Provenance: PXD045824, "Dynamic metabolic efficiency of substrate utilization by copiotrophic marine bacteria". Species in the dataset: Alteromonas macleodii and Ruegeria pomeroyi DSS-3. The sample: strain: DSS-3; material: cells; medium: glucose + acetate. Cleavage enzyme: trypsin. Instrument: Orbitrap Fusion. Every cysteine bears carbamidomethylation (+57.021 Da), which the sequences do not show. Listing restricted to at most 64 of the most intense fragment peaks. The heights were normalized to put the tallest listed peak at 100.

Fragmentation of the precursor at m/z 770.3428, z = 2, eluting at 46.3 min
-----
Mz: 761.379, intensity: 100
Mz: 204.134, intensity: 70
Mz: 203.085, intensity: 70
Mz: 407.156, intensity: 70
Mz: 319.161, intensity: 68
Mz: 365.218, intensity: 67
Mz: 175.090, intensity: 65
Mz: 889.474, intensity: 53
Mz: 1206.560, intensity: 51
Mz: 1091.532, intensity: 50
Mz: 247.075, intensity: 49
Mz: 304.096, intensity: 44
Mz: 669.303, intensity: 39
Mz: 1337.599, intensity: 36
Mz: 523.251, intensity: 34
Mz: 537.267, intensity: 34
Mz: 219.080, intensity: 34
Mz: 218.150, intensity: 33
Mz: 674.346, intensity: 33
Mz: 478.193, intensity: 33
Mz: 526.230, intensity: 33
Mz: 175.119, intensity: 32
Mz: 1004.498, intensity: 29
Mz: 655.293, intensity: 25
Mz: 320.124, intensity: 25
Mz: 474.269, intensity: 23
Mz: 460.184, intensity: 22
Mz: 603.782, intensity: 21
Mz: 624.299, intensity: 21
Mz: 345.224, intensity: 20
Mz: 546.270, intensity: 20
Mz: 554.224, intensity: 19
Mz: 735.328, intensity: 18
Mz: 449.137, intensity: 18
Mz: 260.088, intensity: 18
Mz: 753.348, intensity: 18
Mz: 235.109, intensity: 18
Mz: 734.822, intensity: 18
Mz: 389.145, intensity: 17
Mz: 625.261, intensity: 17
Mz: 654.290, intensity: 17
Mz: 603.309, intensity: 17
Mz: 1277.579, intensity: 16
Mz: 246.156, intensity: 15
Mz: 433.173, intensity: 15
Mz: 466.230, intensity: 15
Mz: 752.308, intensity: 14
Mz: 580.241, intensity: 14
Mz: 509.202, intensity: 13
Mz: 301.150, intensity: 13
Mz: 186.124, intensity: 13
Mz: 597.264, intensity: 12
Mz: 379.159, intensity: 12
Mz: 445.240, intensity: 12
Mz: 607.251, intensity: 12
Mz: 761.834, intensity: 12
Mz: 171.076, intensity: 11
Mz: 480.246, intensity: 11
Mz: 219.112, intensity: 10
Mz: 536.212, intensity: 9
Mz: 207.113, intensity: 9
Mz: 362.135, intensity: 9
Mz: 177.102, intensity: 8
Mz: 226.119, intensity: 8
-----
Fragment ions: 175.09 a2, 175.12 y1, 203.09 b2, 219.08 int(MD-CO), 246.16 y2, 247.08 int(MD), 345.22 y3, 445.24 y8 2+, 460.18 b9-H2O 2+, 474.27 y4, 537.27 y10-H2O 2+, 546.27 y10 2+, 603.31 y5, 603.78 y11 2+, 669.30 y12 2+, 674.35 y6, 734.82 y13 2+, 735.33 y13 2+ 13C, 761.38 y7, 761.83 precursor-NH3 2+, 889.47 y8, 1004.50 y9, 1091.53 y10, 1206.56 y11, 1337.60 y12
Best hit: AMMDSDKSAEEVAR [almost certain]
Formula: C60H102N18O25S2; Theoretical neutral mass: 1538.6705 Da; Mass error: +0.4 ppm; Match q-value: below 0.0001; Measured neutral mass: 1538.671 Da; Order not fixed by the main ion series: none